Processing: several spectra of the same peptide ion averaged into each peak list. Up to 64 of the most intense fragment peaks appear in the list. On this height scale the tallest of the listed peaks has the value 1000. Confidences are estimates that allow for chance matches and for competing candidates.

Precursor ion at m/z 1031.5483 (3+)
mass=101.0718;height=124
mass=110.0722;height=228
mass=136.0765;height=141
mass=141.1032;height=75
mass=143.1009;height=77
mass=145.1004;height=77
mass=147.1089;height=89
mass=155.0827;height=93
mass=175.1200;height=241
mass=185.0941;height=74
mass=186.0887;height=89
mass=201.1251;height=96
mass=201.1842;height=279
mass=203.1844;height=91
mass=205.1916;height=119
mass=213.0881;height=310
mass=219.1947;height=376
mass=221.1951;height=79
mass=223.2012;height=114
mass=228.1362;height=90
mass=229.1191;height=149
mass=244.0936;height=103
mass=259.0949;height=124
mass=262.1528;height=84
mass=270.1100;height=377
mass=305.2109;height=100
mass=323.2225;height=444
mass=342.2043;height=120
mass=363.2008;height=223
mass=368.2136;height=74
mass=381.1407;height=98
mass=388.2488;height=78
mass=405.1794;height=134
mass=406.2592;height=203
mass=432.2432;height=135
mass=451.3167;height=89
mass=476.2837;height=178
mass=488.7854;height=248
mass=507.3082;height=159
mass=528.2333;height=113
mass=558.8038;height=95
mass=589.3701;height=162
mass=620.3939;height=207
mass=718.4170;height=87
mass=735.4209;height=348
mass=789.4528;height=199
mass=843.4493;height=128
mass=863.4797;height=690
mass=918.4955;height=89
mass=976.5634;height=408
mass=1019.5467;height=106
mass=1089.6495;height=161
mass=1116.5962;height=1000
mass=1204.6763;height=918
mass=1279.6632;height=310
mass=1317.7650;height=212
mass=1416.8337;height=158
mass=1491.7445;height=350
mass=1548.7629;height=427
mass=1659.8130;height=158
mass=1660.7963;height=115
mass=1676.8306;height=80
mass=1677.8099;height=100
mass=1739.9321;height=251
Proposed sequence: [+304.2054]-TTLDQLLDIVQGPDYPTEAEIITSR (99%)
Molecular formula: C129[13C]7H222N33[15N]O47 | Calculated monoisotopic mass: 3091.6232 Da | Explained intensity: 73% | Cleavages seen: 23 of 24
Assignments: {"y10": 1116.5962, "b8": 1204.6763, "b5": 863.4797, "y14": 1548.7629, "b6": 976.5634, "GPD internal": 270.1100, "y13": 1491.7445, "b4": 735.4209, "y11": 1279.6632, "PD internal": 213.0881, "y1": 175.1200, "y3": 363.2008, "b9": 1317.7650, "b3": 620.3939, "b1": 406.2592, "y7": 789.4528, "y4": 476.2837, "y5": 589.3701, "b7": 1089.6495, "b2": 507.3082, "y15-17": 1659.8130, "b10": 1416.8337, "LD internal": 229.1191, "Y immonium": 136.0765, "Q immonium": 101.0718, "LLD internal": 342.2043, "y15-17 13C": 1660.7963, "PTEAE internal": 528.2333, "y9": 1019.5467, "DQ internal": 244.0936, "tag ion": 305.2109, "y15 13C": 1677.8099, "LD-28 internal": 201.1251, "y10^2": 558.8038, "GP internal": 155.0827, "VQ internal": 228.1362, "y8": 918.4955, "QG internal": 186.0887, "y6": 718.4170, "y2": 262.1528, "y15": 1676.8306, "PD-28 internal": 185.0941}

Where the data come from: The biological material was derived from Escherichia coli. The experiment used HCD for fragmentation.